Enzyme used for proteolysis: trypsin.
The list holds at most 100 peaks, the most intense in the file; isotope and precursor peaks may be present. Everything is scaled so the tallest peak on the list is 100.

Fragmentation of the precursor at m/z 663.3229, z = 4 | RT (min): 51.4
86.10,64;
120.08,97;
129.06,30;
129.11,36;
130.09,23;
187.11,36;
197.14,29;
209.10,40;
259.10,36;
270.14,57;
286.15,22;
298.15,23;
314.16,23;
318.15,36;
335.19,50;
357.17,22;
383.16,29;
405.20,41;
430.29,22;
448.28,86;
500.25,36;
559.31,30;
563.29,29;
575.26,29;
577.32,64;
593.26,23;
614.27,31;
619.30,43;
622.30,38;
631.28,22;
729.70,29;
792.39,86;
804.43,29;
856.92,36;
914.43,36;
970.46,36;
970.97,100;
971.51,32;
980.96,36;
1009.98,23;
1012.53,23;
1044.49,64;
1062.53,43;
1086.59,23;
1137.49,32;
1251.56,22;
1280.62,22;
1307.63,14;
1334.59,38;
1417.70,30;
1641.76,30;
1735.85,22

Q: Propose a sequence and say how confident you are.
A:
1. AGFTSVM(+15.99)IDASHHAFEENLELTSK | near certain

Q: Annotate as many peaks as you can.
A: 970.97 (y17^2); 120.08 (F immonium); 792.39 (y21^3); 448.28 (y4); 86.10 (L/I immonium); 577.32 (y5); 1044.49 (y18^2); 335.19 (y3); 1062.53 (y9); 209.10 (int HA); 187.11 (int SV); 856.92 (y15^2); 914.43 (y16^2); 129.06 (b2); 559.31 (y5-H2O); 1417.70 (y12); 1641.76 (y14); 729.70 (y19^3); 563.29 (b6); 130.09 (y1-NH3); 1280.62 (y11)

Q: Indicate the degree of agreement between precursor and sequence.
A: Taking 663.3168 as the calculated m/z, the error equals +9.2 ppm.